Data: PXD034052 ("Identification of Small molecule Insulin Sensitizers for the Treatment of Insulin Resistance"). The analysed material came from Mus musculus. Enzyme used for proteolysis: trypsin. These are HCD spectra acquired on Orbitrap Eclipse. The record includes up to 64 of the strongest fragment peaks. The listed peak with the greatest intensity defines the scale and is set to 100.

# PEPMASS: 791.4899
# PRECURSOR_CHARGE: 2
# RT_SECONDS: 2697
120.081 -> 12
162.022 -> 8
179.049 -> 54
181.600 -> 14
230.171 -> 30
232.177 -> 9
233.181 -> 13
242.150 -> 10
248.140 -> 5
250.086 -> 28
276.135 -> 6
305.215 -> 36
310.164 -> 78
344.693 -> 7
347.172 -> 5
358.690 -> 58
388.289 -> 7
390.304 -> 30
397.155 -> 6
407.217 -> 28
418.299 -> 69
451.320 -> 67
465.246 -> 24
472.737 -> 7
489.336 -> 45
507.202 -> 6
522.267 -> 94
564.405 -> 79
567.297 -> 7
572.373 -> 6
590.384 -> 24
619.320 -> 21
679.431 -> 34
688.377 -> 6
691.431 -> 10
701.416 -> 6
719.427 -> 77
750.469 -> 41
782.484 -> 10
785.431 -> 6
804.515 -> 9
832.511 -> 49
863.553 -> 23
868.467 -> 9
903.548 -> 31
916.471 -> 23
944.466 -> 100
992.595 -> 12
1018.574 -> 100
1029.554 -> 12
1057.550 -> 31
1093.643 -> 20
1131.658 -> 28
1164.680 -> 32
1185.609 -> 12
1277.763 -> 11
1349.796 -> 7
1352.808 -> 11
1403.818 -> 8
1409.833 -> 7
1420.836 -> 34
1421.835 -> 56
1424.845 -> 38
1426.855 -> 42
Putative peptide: (+304.21)-LATEIADIK(+304.21) - 99%
Formula: C59[13C]14H126N12[15N]4O21 | Precursor error: +1.1 ppm | Share of listed intensity explained: 47% | Bonds covered: 8 of 8 | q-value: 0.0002 | Source protein: Early endosome antigen 1 (Eea1, Q8BL66) | Protein positions: 168-176
Peak labels: 305.215: tag ion, 390.304: a1, 418.299: b1, 451.320: y1, 489.336: b2, 564.405: y2, 572.373: b3-H2O, 590.384: b3, 679.431: y3, 691.431: a4, 701.416: b4-H2O, 719.427: b4, 750.469: y4, 782.484: prec-H2O(2+), 804.515: a5, 832.511: b5, 863.553: y5, 903.548: b6, 992.595: y6, 1018.574: b7, 1093.643: y7, 1131.658: b8, 1164.680: y8